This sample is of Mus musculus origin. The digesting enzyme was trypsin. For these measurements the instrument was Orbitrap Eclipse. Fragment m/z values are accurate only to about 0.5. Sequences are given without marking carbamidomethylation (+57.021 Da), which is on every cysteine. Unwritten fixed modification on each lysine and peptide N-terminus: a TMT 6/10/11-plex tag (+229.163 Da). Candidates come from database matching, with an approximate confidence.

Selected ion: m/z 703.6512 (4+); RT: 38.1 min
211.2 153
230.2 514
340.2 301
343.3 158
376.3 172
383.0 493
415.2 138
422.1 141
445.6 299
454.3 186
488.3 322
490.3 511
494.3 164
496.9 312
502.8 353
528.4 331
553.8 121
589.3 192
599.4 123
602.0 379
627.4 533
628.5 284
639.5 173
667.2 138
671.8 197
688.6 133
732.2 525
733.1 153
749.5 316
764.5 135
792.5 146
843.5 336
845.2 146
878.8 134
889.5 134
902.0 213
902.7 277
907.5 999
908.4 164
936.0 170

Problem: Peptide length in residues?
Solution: Peptide length = 18 residues.

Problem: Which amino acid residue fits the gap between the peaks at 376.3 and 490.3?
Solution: Taking the difference yields 114.0, in agreement with asparagine (N), residue mass 114.0.

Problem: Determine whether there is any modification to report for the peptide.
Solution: Yes. Mods: oxidation on M14.

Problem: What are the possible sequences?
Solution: QGIVHLDLKPENIM[Oxidation]CVNK
Certainty: confident, 99%

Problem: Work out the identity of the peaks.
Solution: {"376.3": "y1", "383.0": "b5 2+", "415.2": "b2", "488.3": "b9 3+", "490.3": "y2", "496.9": "b7 2+", "528.4": "b3", "589.3": "y3", "599.4": "a4", "602.0": "b12 3+", "627.4": "b4", "628.5": "b4 iso1", "688.6": "b14 3+", "732.2": "b9 2+", "749.5": "y4", "764.5": "b5", "845.2": "b11 2+ or y10-H2O 2+"}